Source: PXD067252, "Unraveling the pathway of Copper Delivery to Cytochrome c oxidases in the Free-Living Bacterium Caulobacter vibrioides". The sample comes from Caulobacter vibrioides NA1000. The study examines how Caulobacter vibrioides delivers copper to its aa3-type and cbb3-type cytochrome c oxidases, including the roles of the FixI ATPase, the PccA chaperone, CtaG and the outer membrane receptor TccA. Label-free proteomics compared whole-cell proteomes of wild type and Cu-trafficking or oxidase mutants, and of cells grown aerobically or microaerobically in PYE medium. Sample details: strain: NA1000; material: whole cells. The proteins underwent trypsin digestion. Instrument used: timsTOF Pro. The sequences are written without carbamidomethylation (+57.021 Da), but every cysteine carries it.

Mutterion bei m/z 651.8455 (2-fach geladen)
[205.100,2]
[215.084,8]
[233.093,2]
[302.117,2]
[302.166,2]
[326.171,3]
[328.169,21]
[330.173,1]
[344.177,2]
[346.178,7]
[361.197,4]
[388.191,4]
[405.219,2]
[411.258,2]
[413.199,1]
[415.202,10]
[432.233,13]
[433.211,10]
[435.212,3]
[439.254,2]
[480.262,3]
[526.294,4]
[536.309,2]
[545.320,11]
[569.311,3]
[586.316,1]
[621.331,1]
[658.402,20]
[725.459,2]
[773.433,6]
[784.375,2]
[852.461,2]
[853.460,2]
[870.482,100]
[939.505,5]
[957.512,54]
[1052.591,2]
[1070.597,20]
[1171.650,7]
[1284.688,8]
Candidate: MTLSPDLLAWR
Confidence: 0.99
Molecular formula: C59H95N15O16S
Calculated monoisotopic mass: 1301.6802 Da
Intensity explained: 89%
Protein: EcsC family protein (CCNA_01786, A0A0H3CAB3)
Position in protein: 1-11
Ions assigned:
361.197: y(2)+
432.233: y(3)+
545.320: y(4)+
658.402: y(5)+
773.433: y(6)+
870.482: y(7)+
957.512: y(8)+
1070.597: y(9)+
1171.650: y(10)+
586.316: y(10)++
233.093: b(2)+
346.178: b(3)+
433.211: b(4)+
852.461: y(7)-H2O+
939.505: y(8)-H2O+
1052.591: y(9)-H2O+
215.084: b(2)-H2O+
328.169: b(3)-H2O+
415.202: b(4)-H2O+
853.460: b(8)-H2O+
205.100: a(2)+
405.219: a(4)+
326.171: int. PDL
413.199: int. LSPD
439.254: int. PDLL